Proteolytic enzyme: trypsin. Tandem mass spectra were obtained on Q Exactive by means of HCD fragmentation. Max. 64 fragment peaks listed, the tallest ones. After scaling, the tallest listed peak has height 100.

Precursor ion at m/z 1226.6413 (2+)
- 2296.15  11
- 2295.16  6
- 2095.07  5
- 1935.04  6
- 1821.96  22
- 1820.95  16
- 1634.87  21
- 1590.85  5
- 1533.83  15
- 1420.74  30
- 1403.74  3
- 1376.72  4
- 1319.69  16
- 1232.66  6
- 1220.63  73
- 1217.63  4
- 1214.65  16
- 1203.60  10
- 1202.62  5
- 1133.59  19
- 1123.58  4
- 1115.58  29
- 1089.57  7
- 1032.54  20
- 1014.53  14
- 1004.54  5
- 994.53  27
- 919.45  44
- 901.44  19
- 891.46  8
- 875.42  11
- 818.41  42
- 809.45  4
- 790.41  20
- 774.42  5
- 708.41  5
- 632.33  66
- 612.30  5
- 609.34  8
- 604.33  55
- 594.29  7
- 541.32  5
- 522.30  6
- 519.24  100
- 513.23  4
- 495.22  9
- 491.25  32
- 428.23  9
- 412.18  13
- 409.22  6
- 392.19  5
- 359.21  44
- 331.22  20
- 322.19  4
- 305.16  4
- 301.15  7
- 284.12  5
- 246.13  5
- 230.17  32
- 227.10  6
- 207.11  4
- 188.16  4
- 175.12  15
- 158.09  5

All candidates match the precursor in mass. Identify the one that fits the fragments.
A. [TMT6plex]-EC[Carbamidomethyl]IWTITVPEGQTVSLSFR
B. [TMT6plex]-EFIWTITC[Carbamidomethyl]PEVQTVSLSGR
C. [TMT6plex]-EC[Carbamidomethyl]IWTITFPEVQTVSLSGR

Best fit: A
Matched ions (b and y): 23 for A, 2 for B and 13 for C.

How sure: 0.99
Ion assignments:
| m/z | ion |
|---|---|
| 158.09 | y1-NH3 |
| 175.12 | y1 |
| 227.10 | int. PE |
| 230.17 | cleaved tag |
| 284.12 | int. PEG |
| 305.16 | y2-NH3 |
| 322.19 | y2 |
| 331.22 | a1 |
| 359.21 | b1 |
| 392.19 | y3-NH3 |
| 409.22 | y3 |
| 412.18 | int. PEGQ |
| 491.25 | a2 |
| 513.23 | int. PEGQT |
| 519.24 | b2 |
| 522.30 | y4 |
| 604.33 | a3 |
| 609.34 | y5 |
| 612.30 | int. PEGQTV |
| 632.33 | b3 |
| 708.41 | y6 |
| 790.41 | a4 |
| 809.45 | y7 |
| 818.41 | b4 |
| 891.46 | a5 |
| 901.44 | b5-H2O |
| 919.45 | b5 |
| 994.53 | y9 |
| 1004.54 | a6 |
| 1014.53 | b6-H2O |
| 1032.54 | b6 |
| 1115.58 | b7-H2O |
| 1123.58 | y10 |
| 1133.59 | b7 |
| 1202.62 | y11-H2O |
| 1203.60 | y11-NH3 |
| 1214.65 | b8-H2O |
| 1217.63 | parent-H2O²⁺ |
| 1220.63 | y11 |
| 1232.66 | b8 |
| 1319.69 | y12 |
| 1420.74 | y13 |
| 1533.83 | y14 |
| 1634.87 | y15 |
| 1820.95 | y16 |
| 1821.96 | y16 iso1 |